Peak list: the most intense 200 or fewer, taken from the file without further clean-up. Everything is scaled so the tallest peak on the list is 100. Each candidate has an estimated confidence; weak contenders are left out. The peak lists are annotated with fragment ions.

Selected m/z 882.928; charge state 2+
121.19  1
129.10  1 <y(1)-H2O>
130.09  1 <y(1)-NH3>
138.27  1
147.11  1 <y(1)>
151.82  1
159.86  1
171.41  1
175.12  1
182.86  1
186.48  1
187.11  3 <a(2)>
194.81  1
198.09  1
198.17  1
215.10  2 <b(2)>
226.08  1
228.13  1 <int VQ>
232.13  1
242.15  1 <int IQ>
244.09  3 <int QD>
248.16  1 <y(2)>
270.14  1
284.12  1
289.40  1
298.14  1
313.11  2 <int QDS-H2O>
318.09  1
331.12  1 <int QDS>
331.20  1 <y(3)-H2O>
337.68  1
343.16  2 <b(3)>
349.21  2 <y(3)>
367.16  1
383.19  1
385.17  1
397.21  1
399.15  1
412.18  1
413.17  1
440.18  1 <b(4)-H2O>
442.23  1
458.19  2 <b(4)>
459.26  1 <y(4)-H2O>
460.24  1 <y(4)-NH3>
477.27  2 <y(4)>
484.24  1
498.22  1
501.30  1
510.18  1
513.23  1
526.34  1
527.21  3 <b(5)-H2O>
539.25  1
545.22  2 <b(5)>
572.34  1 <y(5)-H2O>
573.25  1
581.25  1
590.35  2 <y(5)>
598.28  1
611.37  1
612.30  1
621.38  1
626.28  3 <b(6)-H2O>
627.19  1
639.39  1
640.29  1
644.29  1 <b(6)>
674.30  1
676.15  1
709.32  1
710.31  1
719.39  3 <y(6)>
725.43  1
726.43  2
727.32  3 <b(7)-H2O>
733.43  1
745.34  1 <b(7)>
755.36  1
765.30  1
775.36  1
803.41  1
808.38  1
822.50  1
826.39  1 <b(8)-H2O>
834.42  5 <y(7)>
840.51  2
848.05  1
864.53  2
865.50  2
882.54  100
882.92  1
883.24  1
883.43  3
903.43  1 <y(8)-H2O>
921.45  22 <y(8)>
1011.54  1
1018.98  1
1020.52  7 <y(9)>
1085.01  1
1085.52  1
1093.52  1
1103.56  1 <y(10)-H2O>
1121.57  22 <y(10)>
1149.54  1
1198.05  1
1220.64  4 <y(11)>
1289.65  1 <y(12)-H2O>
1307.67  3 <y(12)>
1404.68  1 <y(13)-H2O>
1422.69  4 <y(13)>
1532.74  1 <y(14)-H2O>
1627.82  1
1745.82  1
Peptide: DVQDSVTVSN(deam)EIQTTK
Confidence: secure, 99%
Theoretical neutral mass: 1763.8425 Da | Explained intensity: 45% | Bond coverage: 14 of 15 | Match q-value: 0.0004 | Protein match: F-actin-capping protein subunit alpha (Capza1, Q3UJV2) | Order not fixed by the main ion series: D1-V2

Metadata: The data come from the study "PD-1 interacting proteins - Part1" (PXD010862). The sample was taken from Mus musculus. Sample conditions: material: CD4+ effector T cells; extract: Strep-Tactin affinity purification of PD-1 complexes. Protease: trypsin. MS used: Orbitrap Fusion Lumos. Fragment peaks have been charge-reduced to 1+ wherever their charge could be determined.